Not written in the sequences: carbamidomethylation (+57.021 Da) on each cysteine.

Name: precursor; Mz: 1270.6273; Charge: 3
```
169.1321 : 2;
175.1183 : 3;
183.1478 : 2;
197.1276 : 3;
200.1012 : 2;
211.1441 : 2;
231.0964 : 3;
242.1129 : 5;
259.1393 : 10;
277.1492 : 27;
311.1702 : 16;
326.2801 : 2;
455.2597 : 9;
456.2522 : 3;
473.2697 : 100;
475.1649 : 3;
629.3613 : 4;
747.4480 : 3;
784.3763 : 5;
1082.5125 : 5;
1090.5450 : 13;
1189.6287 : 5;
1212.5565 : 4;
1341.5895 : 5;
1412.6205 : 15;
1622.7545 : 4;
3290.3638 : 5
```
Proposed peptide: no peptide assigned

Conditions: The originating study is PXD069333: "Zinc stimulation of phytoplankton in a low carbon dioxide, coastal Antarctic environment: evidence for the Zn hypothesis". Protease for the digest: trypsin. MS/MS acquired on Orbitrap Fusion.